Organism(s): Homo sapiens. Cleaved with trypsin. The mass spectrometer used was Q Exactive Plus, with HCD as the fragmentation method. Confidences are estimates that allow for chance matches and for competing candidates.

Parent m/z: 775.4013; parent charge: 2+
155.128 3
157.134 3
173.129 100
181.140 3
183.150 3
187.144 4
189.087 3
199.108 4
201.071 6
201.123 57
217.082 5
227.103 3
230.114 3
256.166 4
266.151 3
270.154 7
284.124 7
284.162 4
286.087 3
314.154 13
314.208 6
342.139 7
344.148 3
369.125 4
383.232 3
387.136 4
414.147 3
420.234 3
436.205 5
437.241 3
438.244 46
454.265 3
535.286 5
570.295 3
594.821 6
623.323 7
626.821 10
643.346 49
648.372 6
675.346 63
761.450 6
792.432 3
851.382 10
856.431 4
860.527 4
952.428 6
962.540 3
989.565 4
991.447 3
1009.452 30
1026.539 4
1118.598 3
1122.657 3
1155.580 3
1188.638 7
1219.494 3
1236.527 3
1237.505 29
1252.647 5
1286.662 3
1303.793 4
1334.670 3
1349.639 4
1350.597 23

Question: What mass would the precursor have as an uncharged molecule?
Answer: Applying (m/z − 1.00728) × 2 yields 1548.788 Da.

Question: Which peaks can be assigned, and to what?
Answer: 181.140: y1+ +R[+6.0201], 570.295: y4+ +ELM[+15.9949], 856.431: y7+ +AQS, 1026.539: y9+ +GL, 1155.580: y10+ +E, 1252.647: y11+ +P, 626.821: y11++, 675.346: y12++ +P, 201.123: b2+ +SI, 792.432: y7-CH4SO+, 962.540: y9-CH4SO+, 1188.638: y11-CH4SO+, 594.821: y11-CH4SO++, 643.346: y12-CH4SO++, 173.129: a2+, 284.124: internal PEG, 437.241: internal IPPE

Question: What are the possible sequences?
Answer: SIPPEGLAQSELM[+15.9949]R[+6.0201], probability 98%

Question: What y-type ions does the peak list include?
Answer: y1, y4, y7, y9, y10, y11 and y12.